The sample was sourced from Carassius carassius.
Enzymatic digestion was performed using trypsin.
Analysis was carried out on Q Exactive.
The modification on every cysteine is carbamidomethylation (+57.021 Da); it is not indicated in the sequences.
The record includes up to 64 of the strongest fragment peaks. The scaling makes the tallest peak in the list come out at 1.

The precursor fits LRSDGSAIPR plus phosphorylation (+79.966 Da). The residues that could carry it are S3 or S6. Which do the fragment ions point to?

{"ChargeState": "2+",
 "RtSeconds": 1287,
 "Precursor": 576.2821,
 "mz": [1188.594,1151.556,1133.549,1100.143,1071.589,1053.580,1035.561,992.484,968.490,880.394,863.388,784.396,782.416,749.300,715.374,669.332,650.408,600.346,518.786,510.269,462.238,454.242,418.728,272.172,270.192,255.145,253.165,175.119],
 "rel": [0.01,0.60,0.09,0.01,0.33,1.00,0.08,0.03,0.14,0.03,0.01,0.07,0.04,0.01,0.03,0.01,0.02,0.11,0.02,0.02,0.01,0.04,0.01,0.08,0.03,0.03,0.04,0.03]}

The observation of y6 at 600.346 and y7 at 715.374 is consistent with S3 and inconsistent with S6. Result: site S3, LRS(+79.97)DGSAIPR.

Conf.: 99%
Labelled peaks:
y1 175.119
b2-17 253.165
y2-17 255.145
b2 270.192
y2 272.172
b4-98 454.242
y6 600.346
b7-98 669.332
y7 715.374
b7-18 749.300
b8-98 782.416
y8-98 784.396
b8 880.394
precursor 1151.556